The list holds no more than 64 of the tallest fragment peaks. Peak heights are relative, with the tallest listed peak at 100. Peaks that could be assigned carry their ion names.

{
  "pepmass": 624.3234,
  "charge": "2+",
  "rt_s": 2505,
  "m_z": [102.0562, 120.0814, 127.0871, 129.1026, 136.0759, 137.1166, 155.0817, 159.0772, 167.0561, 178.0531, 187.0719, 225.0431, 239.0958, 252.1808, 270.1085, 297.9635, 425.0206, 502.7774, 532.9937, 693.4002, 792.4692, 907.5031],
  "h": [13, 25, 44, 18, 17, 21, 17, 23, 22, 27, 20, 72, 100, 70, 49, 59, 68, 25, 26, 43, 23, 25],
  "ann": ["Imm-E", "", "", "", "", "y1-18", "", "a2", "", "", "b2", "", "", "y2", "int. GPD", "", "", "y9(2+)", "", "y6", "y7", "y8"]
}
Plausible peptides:
1. GEGPDVDVNLPK(+8.01), 0.99
Modified residues: a heavy SILAC label on K12
Monoisotopic mass: 1246.6285 Da
Precursor mass error: +3.0 ppm
Intensity explained: 39%
Backbone bonds with an ion: 6 of 11
Source protein: Neuroblast differentiation-associated protein AHNAK (AHNAK, Q09666)
Neutral mass: 1246.632 Da

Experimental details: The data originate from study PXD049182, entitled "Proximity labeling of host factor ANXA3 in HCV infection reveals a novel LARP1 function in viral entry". The study looks for host proteins near annexin A3 (ANXA3) in hepatitis C virus-infected hepatoma cells, using BioID2 proximity labeling with SILAC quantification. ANXA3-BioID2 or BioID2-only cells, HCV-infected or uninfected, were biotin-labeled. Proteolytic enzyme: trypsin. Instrument used: Q Exactive. Fragmentation used: HCD.